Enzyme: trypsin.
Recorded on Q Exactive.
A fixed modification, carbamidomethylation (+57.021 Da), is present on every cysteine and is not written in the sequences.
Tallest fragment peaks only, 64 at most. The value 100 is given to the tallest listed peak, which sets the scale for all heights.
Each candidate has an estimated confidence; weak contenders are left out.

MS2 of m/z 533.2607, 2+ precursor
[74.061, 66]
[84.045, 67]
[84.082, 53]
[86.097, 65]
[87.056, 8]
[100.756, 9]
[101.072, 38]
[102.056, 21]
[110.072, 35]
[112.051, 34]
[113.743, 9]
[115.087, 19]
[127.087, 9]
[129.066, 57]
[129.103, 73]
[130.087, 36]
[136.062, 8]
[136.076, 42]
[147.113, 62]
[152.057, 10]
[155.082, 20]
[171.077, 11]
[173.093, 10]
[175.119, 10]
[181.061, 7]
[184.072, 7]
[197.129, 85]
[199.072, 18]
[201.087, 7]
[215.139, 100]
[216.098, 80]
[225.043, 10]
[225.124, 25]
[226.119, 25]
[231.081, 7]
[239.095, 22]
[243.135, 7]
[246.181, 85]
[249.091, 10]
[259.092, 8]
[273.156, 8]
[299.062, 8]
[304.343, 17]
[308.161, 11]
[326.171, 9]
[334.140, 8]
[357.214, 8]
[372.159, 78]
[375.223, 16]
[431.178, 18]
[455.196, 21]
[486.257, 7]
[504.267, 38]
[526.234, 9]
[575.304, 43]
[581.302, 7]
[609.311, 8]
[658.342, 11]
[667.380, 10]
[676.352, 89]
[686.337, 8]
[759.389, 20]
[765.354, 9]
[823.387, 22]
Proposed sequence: ELM(+15.99)TAEEVK
Estimated probability: 99%
Other candidates: nothing close
Chemical formula: C44H76N10O18S | Calculated monoisotopic mass: 1064.5060 Da | Share of listed intensity explained: 61% | Order not shown by the fragments: E1-L2
Matched peaks:
imm T	74.061
imm E-H2O	84.045
imm K-NH3	84.082
imm L/I	86.097
a1	102.056
y1-H2O	129.103
y1-NH3	130.087
y1	147.113
internal TA-H2O	155.082
internal TA	173.093
internal AE	201.087
a2	215.139
b2-H2O	225.124
internal M(+15.99)T-H2O	231.081
b2	243.135
y2	246.181
internal M(+15.99)T	249.091
internal EE	259.092
b3-CH4SO	326.171
y3-H2O	357.214
b3-H2O	372.159
y3	375.223
internal TAEE	431.178
y4-H2O	486.257
y4	504.267
y5	575.304
y6-H2O	658.342
y6	676.352
y7-CH4SO	759.389
y7	823.387